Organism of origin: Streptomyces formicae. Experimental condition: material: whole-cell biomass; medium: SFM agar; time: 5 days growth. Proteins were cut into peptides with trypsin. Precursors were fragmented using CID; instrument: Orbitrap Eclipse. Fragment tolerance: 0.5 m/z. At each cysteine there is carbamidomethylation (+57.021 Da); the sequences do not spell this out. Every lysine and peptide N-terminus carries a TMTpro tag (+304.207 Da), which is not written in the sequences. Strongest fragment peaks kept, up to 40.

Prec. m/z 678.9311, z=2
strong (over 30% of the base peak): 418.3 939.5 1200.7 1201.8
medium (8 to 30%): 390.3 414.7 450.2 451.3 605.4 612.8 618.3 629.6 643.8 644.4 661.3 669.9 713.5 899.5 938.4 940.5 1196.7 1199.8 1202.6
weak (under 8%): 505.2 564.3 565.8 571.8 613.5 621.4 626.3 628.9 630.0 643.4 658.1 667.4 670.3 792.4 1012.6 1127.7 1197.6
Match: LPELAAILGR - very likely
Modifications: only the fixed ones; Error: +1.1 ppm; Bonds covered: 4 of 9; Source protein: DegT/DnrJ/EryC1/StrS aminotransferase (KY5_0020c, A0A291Q0K6); Residues: 232-241; Taxon: Streptomyces formicae; Observed mass: 1355.848 Da; Order not fixed by the main ion series: P2-E3, L4-A6, L8-R10
Peak labels:
ion	m/z
a1	390.3
b1	418.3
b3-H2O	626.3
b3	644.4
prec-H2O^2	669.9
y7	713.5
b6	899.5
y9	939.5
y9 13C	940.5
b7	1012.6